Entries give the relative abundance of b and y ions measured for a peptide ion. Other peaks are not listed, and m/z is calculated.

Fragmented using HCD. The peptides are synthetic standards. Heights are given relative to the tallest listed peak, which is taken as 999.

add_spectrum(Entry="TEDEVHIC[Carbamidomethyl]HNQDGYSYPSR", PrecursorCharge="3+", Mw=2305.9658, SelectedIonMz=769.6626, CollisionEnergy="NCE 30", peakList=[
    (175.119, 163, "y1"),
    (231.098, 521, "b2"),
    (346.124, 385, "b3"),
    (359.204, 510, "y3"),
    (475.167, 392, "b4"),
    (522.267, 247, "y4"),
    (561.238, 69, "b9++"),
    (574.235, 79, "b5"),
    (609.299, 572, "y5"),
    (618.259, 356, "b10++"),
    (682.288, 196, "b11++"),
    (711.294, 290, "b6"),
    (739.802, 264, "b12++"),
    (742.305, 325, "y12++"),
    (768.313, 155, "b13++"),
    (772.362, 149, "y6"),
    (798.847, 280, "y13++"),
    (824.378, 222, "b7"),
    (829.384, 789, "y7"),
    (867.376, 999, "y14++"),
    (916.910, 291, "y15++"),
    (944.411, 575, "y8"),
    (981.432, 158, "y16++"),
    (984.409, 118, "b8"),
    (1038.945, 482, "y17++"),
    (1072.469, 354, "y9"),
    (1121.468, 71, "b9"),
    (1186.512, 370, "y10"),
    (1323.571, 74, "y11"),
    (1483.602, 170, "y12")
])

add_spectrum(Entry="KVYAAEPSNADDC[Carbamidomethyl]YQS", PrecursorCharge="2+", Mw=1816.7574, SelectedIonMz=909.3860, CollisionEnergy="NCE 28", peakList=[
    (106.050, 14, "y1"),
    (228.171, 43, "b2"),
    (234.108, 316, "y2"),
    (391.234, 102, "b3"),
    (397.172, 88, "y3"),
    (462.271, 123, "b4"),
    (516.261, 36, "b10++"),
    (533.308, 284, "b5"),
    (557.202, 45, "y4"),
    (573.775, 22, "b11++"),
    (631.288, 53, "b12++"),
    (662.351, 999, "b6"),
    (672.229, 12, "y5"),
    (711.304, 97, "b13++"),
    (759.404, 26, "b7"),
    (787.256, 15, "y6"),
    (792.835, 66, "b14++"),
    (846.436, 67, "b8"),
    (856.865, 55, "b15++"),
    (858.293, 21, "y7"),
    (960.479, 88, "b9"),
    (972.336, 19, "y8"),
    (1031.516, 101, "b10"),
    (1146.543, 70, "b11"),
    (1156.421, 319, "y10"),
    (1261.570, 88, "b12"),
    (1285.464, 13, "y11"),
    (1421.600, 70, "b13"),
    (1584.663, 32, "b14")
])

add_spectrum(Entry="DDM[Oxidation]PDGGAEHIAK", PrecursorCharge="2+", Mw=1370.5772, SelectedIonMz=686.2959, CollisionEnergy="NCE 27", peakList=[
    (147.113, 41, "y1"),
    (218.150, 99, "y2"),
    (231.061, 52, "b2"),
    (331.234, 46, "y3"),
    (378.097, 371, "b3"),
    (391.711, 3, "y8++"),
    (449.225, 5, "y9++"),
    (468.293, 60, "y4"),
    (475.149, 6, "b4"),
    (497.751, 207, "y10++"),
    (571.269, 302, "y11++"),
    (590.176, 15, "b5"),
    (597.336, 22, "y5"),
    (613.243, 5, "b12++"),
    (628.782, 63, "y12++"),
    (647.198, 8, "b6"),
    (668.373, 24, "y6"),
    (704.219, 8, "b7"),
    (725.394, 47, "y7"),
    (775.256, 8, "b8"),
    (782.416, 169, "y8"),
    (897.442, 73, "y9"),
    (904.299, 11, "b9"),
    (994.495, 999, "y10"),
    (1041.358, 33, "b10"),
    (1141.531, 6, "y11"),
    (1154.442, 55, "b11"),
    (1225.479, 38, "b12")
])

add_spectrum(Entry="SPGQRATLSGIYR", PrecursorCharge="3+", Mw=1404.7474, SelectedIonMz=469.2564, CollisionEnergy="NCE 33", peakList=[
    (175.119, 207, "y1"),
    (185.092, 151, "b2"),
    (242.114, 16, "b3"),
    (298.164, 36, "y5++"),
    (338.182, 123, "y2"),
    (349.683, 50, "b7++"),
    (405.229, 10, "y7++"),
    (406.225, 55, "b8++"),
    (451.266, 51, "y3"),
    (508.288, 205, "y4"),
    (518.799, 42, "y9++"),
    (526.273, 12, "b5"),
    (582.828, 105, "y10++"),
    (595.320, 397, "y5"),
    (611.339, 999, "y11++"),
    (659.865, 247, "y12++"),
    (698.358, 64, "b7"),
    (708.404, 61, "y6"),
    (880.489, 16, "y8")
])

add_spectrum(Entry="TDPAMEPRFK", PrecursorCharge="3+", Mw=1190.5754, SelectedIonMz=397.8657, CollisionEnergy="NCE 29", peakList=[
    (147.113, 69, "y1"),
    (217.082, 483, "b2"),
    (274.171, 330, "y4++"),
    (294.181, 17, "y2"),
    (404.213, 104, "y6++"),
    (439.731, 210, "y7++"),
    (488.258, 571, "y8++"),
    (545.771, 14, "y9++"),
    (547.335, 999, "y4"),
    (676.378, 312, "y5"),
    (807.418, 781, "y6"),
    (878.455, 702, "y7")
])

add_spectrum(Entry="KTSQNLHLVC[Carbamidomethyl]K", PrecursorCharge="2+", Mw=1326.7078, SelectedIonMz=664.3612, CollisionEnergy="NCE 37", peakList=[
    (147.113, 345, "y1"),
    (307.143, 999, "y2"),
    (405.217, 333, "b7++"),
    (406.212, 190, "y3"),
    (461.759, 78, "b8++"),
    (519.296, 128, "y4"),
    (656.355, 223, "y5"),
    (672.367, 179, "b6"),
    (769.439, 71, "y6"),
    (809.426, 213, "b7"),
    (922.510, 125, "b8"),
    (1021.579, 139, "b9"),
    (1098.572, 108, "y9")
])

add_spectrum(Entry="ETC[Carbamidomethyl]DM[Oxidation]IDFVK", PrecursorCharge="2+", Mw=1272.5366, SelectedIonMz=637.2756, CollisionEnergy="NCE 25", peakList=[
    (147.113, 834, "y1"),
    (231.098, 171, "b2"),
    (246.181, 458, "y2"),
    (384.702, 6, "y6++"),
    (391.128, 25, "b3"),
    (393.250, 458, "y3"),
    (442.215, 21, "y7++"),
    (506.155, 20, "b4"),
    (508.277, 867, "y4"),
    (522.230, 999, "y8++"),
    (572.754, 245, "y9++"),
    (621.361, 494, "y5"),
    (653.191, 32, "b5"),
    (766.275, 20, "b6"),
    (768.396, 285, "y6"),
    (881.302, 26, "b7"),
    (883.423, 626, "y7"),
    (1028.370, 20, "b8"),
    (1043.454, 353, "y8"),
    (1127.438, 25, "b9"),
    (1144.501, 9, "y9")
])

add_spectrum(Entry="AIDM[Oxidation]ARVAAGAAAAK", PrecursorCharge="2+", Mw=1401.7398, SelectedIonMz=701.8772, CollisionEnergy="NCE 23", peakList=[
    (147.113, 585, "y1"),
    (218.150, 665, "y2"),
    (289.187, 373, "y3"),
    (360.224, 232, "y4"),
    (486.750, 163, "b10++"),
    (488.283, 158, "y6"),
    (522.269, 576, "b11++"),
    (552.303, 850, "y12++"),
    (557.787, 999, "b12++"),
    (559.320, 96, "y7"),
    (593.306, 672, "b13++"),
    (609.817, 193, "y13++"),
    (628.824, 295, "b14++"),
    (630.357, 70, "y8"),
    (674.329, 61, "b6"),
    (729.425, 72, "y9"),
    (844.435, 98, "b8"),
    (915.472, 95, "b9"),
    (972.493, 63, "b10"),
    (1043.530, 148, "b11"),
    (1114.567, 230, "b12"),
    (1185.604, 379, "b13"),
    (1256.642, 456, "b14")
])

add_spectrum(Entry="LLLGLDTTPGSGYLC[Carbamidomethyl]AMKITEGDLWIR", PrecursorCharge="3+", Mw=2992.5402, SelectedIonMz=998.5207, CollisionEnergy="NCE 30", peakList=[
    (175.119, 60, "y1"),
    (227.175, 386, "b2"),
    (288.203, 23, "y2"),
    (340.259, 48, "b3"),
    (397.281, 169, "b4"),
    (474.282, 37, "y3"),
    (510.365, 35, "b5"),
    (587.366, 175, "y4"),
    (615.846, 9, "y10++"),
    (625.392, 34, "b6"),
    (726.440, 7, "b7"),
    (759.415, 81, "y6"),
    (796.900, 25, "y13++"),
    (827.487, 19, "b8"),
    (853.442, 24, "y14++"),
    (888.457, 40, "y7"),
    (934.974, 25, "y15++"),
    (963.484, 57, "y16++"),
    (989.505, 204, "y8"),
    (1007.000, 46, "y17++"),
    (1035.511, 53, "y18++"),
    (1084.037, 999, "y19++"),
    (1102.589, 149, "y9"),
    (1134.561, 177, "y20++"),
    (1185.085, 121, "y21++"),
    (1230.684, 90, "y10"),
    (1242.599, 222, "y22++"),
    (1299.141, 33, "y23++"),
    (1327.651, 111, "y24++"),
    (1361.725, 54, "y11"),
    (1384.193, 34, "y25++"),
    (1432.762, 41, "y12"),
    (1592.792, 49, "y13"),
    (1705.876, 18, "y14")
])

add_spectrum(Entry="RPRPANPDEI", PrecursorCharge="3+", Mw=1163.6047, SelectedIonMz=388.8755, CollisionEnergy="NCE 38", peakList=[
    (132.102, 483, "y1"),
    (205.635, 28, "b3++"),
    (254.161, 115, "b2"),
    (289.680, 113, "b5++"),
    (346.701, 953, "b6++"),
    (376.171, 21, "y3"),
    (395.228, 147, "b7++"),
    (410.262, 30, "b3"),
    (452.741, 999, "b8++"),
    (517.262, 41, "b9++"),
    (578.352, 50, "b5"),
    (692.395, 60, "b6")
])

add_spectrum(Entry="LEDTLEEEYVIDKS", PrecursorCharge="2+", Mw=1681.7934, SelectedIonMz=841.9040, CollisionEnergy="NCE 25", peakList=[
    (234.145, 200, "y2"),
    (243.134, 632, "b2"),
    (349.172, 559, "y3"),
    (358.161, 340, "b3"),
    (459.209, 410, "b4"),
    (462.256, 655, "y4"),
    (561.324, 281, "y5"),
    (572.293, 286, "b5"),
    (663.327, 8, "y11++"),
    (701.335, 166, "b6"),
    (720.841, 22, "y12++"),
    (724.388, 244, "y6"),
    (785.362, 44, "y13++"),
    (789.383, 12, "b13++"),
    (830.378, 103, "b7"),
    (853.430, 225, "y7"),
    (959.420, 157, "b8"),
    (982.473, 526, "y8"),
    (1111.515, 999, "y9"),
    (1122.484, 152, "b9"),
    (1221.552, 246, "b10"),
    (1224.599, 353, "y10"),
    (1325.647, 210, "y11"),
    (1334.636, 118, "b11"),
    (1440.674, 572, "y12"),
    (1449.663, 45, "b12"),
    (1569.717, 43, "y13")
])

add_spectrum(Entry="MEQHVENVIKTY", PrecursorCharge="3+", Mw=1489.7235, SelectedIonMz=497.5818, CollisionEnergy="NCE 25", peakList=[
    (182.081, 239, "y1"),
    (261.090, 229, "b2"),
    (262.658, 34, "y4++"),
    (263.608, 44, "b4++"),
    (283.129, 325, "y2"),
    (312.192, 51, "y5++"),
    (313.142, 74, "b5++"),
    (377.663, 219, "b6++"),
    (411.224, 297, "y3"),
    (434.685, 193, "b7++"),
    (483.269, 23, "y8++"),
    (484.219, 71, "b8++"),
    (524.308, 532, "y4"),
    (526.208, 190, "b4"),
    (551.798, 144, "y9++"),
    (615.828, 281, "y10++"),
    (623.376, 109, "y5"),
    (625.276, 97, "b5"),
    (655.332, 79, "b11++"),
    (680.349, 999, "y11++"),
    (737.419, 219, "y6"),
    (754.319, 130, "b6"),
    (866.462, 150, "y7"),
    (868.362, 371, "b7"),
    (965.530, 51, "y8"),
    (967.430, 106, "b8"),
    (1080.514, 101, "b9"),
    (1102.589, 21, "y9")
])

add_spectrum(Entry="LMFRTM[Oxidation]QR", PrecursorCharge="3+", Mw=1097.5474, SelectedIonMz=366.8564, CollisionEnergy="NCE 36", peakList=[
    (175.119, 999, "y1"),
    (245.132, 74, "b2"),
    (303.178, 220, "y2"),
    (427.719, 128, "y6++"),
    (450.213, 21, "y3"),
    (493.239, 84, "y7++"),
    (551.261, 104, "y4")
])